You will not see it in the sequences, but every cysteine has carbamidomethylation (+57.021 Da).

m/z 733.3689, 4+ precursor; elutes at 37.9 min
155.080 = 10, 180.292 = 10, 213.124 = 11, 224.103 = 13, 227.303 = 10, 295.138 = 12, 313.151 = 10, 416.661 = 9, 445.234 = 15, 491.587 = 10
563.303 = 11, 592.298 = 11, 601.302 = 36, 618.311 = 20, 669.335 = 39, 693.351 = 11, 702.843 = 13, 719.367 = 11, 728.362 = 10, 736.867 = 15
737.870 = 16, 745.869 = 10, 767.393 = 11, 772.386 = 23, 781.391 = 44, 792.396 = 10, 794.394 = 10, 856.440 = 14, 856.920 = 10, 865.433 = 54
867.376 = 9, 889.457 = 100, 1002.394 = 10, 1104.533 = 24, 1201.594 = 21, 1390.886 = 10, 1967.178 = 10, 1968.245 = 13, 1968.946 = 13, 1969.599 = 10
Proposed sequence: KAQKEEHGAQAGPASAPAPGSAPTQGSPFR (0.90)
Chemical formula: C125H196N40O42 | Mass error: +1.2 ppm | Cleavages seen: 8 of 29 | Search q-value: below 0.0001 | Organism: Mus musculus | Neutral mass: 2929.446 Da | Stretches of unproven order: K1-G12, P13-S15, P17-A18, G20-A22, T24-Q25, G26-R30
Assigned peaks:
y8	889.46
b18++	865.43
b16++	781.39
y12++	601.30
y11	1104.53
b16-H2O++	772.39
y12	1201.59
b12++	618.31
y8++	445.23
b15-H2O++	736.87
b18-H2O++	856.44
y12-H2O++	592.30
y5	563.30
b14-H2O++	693.35
y7	792.40
b18-NH3++	856.92
internal GPAS	313.15
internal GP	155.08
b15++	745.87

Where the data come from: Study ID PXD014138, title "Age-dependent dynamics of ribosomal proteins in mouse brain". Origin (species): Mus musculus. Ribosome-enriched fractions briefly run into 1D SDS gel, reduced (DTT), alkylated (iodoacetamide), in-gel trypsin digested; nano-LC on 500 mm x 75 µm C18 column (Ultimate 3000) with Orbitrap Fusion, DDA and DIA acquisition. Experimental condition: strain: CD-1 IGS. Enzyme: trypsin. Instrument: Orbitrap Fusion.